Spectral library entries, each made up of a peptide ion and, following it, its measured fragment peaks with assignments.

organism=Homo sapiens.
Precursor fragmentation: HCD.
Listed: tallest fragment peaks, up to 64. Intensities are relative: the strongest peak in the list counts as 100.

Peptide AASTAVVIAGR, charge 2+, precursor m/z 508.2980
110.072 20
115.087 44 a2
120.081 4
129.102 6
130.065 6
132.081 12
136.076 21
143.081 56 b2
147.113 4
155.081 5 int(TA-H2O)
158.060 6
158.092 5 y1-NH3
159.092 21
161.092 7 int(ST-CO)
170.060 16
171.076 15 int(ST-H2O)
171.113 5 int(AV)
173.092 6 int(TA)
175.119 17 y1
181.061 7
185.092 5
189.087 8 int(ST)
192.982 8
199.144 4 int(VV)
212.103 10 b3-H2O
214.119 7
217.082 13
224.103 9
230.114 10 b3
232.140 10 y2
242.113 22 int(AST-H2O)
260.124 10 int(AST)
295.140 12
303.178 20 y3
313.150 19 b4-H2O
323.171 6
331.161 7 b4
331.211 6
353.131 12
359.193 7 int(STAV)
366.177 10
367.130 6
384.187 11 b5-H2O
384.740 6 y8-H2O^2
402.198 8 b5
416.261 51 y4
419.251 6
428.255 4 y9-H2O^2
483.256 5 b6-H2O
501.268 4 b6
515.330 100 y5
614.398 92 y6
632.250 4
660.753 5
669.756 4
677.299 4
685.436 70 y7
786.483 31 y8
819.399 6
831.375 7
837.494 11
873.515 46 y9
874.415 7
902.413 9
Posterior probability: 99%

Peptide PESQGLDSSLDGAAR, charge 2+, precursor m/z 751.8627
110.072 20
120.082 6
129.103 17
147.028 6
147.113 7
171.112 9 int(GL)
175.119 14 y1
199.109 67 a2
204.134 12
216.099 10 int(SQ)
227.104 80 b2
251.151 10
256.514 8
314.133 36 b3
374.217 92 y4
375.203 12
380.412 8
419.140 9
442.194 13 b4
504.243 13
530.258 14
536.744 10
612.294 13 b6
614.969 10
689.357 30 y7
727.327 14 b7
728.316 11
742.852 41 precursor-H2O^2
743.336 13
776.391 88 y8
891.419 64 y9
939.394 11
1004.507 15 y10
1061.526 100 y11
1228.119 11
1276.617 91 y13
Posterior probability: 99%

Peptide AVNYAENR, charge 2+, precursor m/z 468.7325
129.053 2
136.076 4 Imm-Y
143.118 62 a2
171.113 25 b2
175.120 6 y1
214.119 3 int(VN)
233.092 3
239.089 2
242.114 2
245.093 1
250.120 14 int(NY-CO)
253.142 2
272.136 4 y2-NH3
278.114 5 int(NY)
284.010 3
285.156 12 b3
289.163 17 y2
326.657 1 y5^2
349.153 3 int(NYA)
364.940 2
366.143 1
366.653 6
366.937 3
375.167 1 y6-NH3^2
400.195 2 y3-H2O
401.180 2 y3-NH3
403.199 1
418.206 15 y3
420.226 2
423.931 2
424.924 3
438.204 2
471.231 2 y4-H2O
472.216 3 y4-NH3
489.243 45 y4
635.285 2 y5-NH3
652.307 37 y5
662.290 5
732.300 2
748.339 1 y6-H2O
749.324 22 y6-NH3
766.351 100 y6
777.320 3
848.391 2 y7-NH3
865.417 2 y7
876.385 5
Posterior probability: 99%

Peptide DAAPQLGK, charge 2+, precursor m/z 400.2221
110.073 3
114.057 2
115.089 4
129.105 5 y1-H2O
130.088 2 y1-NH3
141.068 9
141.105 2 int(AP-CO)
142.052 2
147.115 4 y1
159.079 83 a2
169.063 2 b2-H2O
169.100 2 int(AP)
170.047 2
186.127 2 y2-H2O
187.074 100 b2
198.127 4 int(PQ-CO)
204.137 9 y2
212.106 3
213.090 6
225.113 15
226.122 29 int(PQ)
258.112 8 b3
271.672 10 y5^2
297.160 3 int(APQ)
307.191 2 y6^2
317.223 27 y3
324.134 3
339.207 14 int(PQL)
396.230 4 int(PQLG)
410.245 6 int(APQL)
414.243 4
427.273 5 y4-H2O
428.257 9 y4-NH3
438.180 3
445.283 9 y4
467.267 2
507.304 5
523.271 2
524.335 4
525.325 2
542.338 90 y5
551.265 6
595.366 3
613.376 40 y6
684.305 3
Posterior probability: 99%

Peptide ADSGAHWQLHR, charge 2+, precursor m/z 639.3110
110.071 67 Imm-H
120.081 35
129.102 36
130.086 20
136.076 31
141.066 15
147.113 30
158.093 12 y1-NH3
159.092 16 Imm-W
169.134 15
171.113 12
173.128 25
175.119 98 y1
187.071 16 b2
187.144 14
197.128 40
201.123 14
215.140 10
217.137 17
226.119 11
230.129 32
231.113 28
235.145 10
248.139 32
258.124 19
272.172 85
276.134 16
302.149 13
312.177 28 y2
313.116 12 b4-H2O
325.164 10
330.145 30
331.127 10 b4
347.171 14
353.159 9 int(SGAH)
401.186 10
425.267 30 y3
438.739 59 y6^2
446.278 12
474.260 12 y7^2
511.235 26 a6
539.232 21 b6
546.247 11
546.288 59 y9^2
553.289 10
553.331 50 y4
574.342 19
603.805 19 y10^2
629.865 12
630.320 11 precursor-H2O^2
687.434 13
739.357 35
739.423 100 y5
788.416 13
788.490 32
859.450 13 y6-NH3
859.530 27
876.406 18
876.492 38
930.483 14 y7-NH3
930.575 24
947.539 12
1001.512 24
1001.620 42
Posterior probability: 99%